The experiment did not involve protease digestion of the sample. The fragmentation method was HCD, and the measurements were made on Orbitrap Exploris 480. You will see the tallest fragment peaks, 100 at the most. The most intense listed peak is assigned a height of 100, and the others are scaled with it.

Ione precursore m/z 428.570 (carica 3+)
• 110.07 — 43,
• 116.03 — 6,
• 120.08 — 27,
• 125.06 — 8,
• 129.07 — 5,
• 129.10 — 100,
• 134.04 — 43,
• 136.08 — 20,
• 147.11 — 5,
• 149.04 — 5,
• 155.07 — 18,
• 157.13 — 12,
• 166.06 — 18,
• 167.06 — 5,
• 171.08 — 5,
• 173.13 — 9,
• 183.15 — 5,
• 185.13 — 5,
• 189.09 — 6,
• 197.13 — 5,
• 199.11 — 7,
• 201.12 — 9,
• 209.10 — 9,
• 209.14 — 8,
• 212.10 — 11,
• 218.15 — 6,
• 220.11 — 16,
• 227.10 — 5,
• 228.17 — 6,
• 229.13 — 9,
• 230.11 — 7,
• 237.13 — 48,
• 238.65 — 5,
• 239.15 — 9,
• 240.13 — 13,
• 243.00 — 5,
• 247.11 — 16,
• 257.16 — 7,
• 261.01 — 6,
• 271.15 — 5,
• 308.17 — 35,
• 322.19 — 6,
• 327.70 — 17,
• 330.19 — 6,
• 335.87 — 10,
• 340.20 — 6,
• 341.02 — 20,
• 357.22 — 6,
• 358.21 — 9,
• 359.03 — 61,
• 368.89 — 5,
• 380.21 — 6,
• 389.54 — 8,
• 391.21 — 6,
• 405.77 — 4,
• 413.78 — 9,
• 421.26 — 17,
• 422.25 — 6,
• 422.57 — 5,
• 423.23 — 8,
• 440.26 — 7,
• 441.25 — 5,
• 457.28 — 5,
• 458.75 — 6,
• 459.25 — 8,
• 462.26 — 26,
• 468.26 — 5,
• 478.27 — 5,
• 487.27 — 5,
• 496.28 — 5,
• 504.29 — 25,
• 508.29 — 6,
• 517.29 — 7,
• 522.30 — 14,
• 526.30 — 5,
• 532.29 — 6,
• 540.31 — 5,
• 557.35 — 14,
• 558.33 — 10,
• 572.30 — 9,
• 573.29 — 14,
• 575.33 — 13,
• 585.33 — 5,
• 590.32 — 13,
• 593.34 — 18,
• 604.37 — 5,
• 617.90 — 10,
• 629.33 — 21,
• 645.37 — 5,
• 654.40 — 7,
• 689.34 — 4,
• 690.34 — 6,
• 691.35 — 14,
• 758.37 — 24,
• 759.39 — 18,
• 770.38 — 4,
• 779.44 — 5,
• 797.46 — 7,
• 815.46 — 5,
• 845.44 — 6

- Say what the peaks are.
  y1: 134.04
y4: 462.26
y5: 590.32
b2: 237.13
b3: 308.17
b4: 421.26
b5: 522.30
b6: 593.34
b10^2: 526.30
y1-H2O: 116.03
y5-H2O: 572.30
y5-NH3: 573.29
y8-H2O: 845.44
b5-H2O: 504.29
b6-H2O: 575.33
b10-H2O^2: 517.29
a2: 209.14
precursor-H2O^3: 422.57
int HAI: 322.19
int TQK-H2O: 340.20
int TQK: 358.21
int QKTV: 457.28
int TQKT: 459.25
imm(H): 110.07

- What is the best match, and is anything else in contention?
  VHAITATQKTVD, probability 99%

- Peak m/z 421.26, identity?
  What appears at m/z 421.26 is b4, namely the first 4 residues (VHAI), charge 1+.